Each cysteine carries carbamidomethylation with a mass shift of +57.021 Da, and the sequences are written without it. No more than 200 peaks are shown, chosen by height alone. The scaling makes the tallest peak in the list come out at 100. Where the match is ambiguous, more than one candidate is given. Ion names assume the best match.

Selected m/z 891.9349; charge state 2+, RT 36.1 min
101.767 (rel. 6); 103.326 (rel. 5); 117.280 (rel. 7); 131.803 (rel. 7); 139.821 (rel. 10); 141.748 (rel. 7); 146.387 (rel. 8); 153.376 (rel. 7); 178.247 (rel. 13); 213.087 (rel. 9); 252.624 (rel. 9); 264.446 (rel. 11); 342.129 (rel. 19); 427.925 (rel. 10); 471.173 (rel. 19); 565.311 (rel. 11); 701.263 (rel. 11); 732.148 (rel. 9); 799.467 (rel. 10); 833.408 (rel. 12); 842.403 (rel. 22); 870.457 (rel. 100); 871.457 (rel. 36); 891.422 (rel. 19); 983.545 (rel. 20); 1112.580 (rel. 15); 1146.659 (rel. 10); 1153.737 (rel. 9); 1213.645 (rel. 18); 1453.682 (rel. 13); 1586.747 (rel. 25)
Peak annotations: PD internal (213.087) | PDE internal (342.129) | PDEE internal (471.173) | y5+ (565.311) | PDEETE internal (701.263) | y15++ (842.403) | y8+ (870.457) | y8+ 13C (871.457) | y9+ (983.545) | y10+ (1112.580) | y11+ (1213.645) | y14+ (1586.747)
Putative peptide: VPDEETELPHALYGGR
Probability: 0.90
Lower-ranked matches: none
Mods: none | Molecular formula: C78H119N21O27 | Precursor error: -1.8 ppm | Bonds covered: 7 of 15 | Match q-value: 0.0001 | Protein: Ribonuclease Y (rny, A0A2M8TSH2) | Residues: 365-380 | Precursor neutral mass: 1781.855 Da

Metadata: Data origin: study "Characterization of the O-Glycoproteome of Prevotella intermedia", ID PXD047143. Sample origin: Prevotella intermedia ATCC 25611 = DSM 20706. Sample details: strain: ATCC 25611. Protease: trypsin. MS/MS acquired on Orbitrap Fusion Lumos.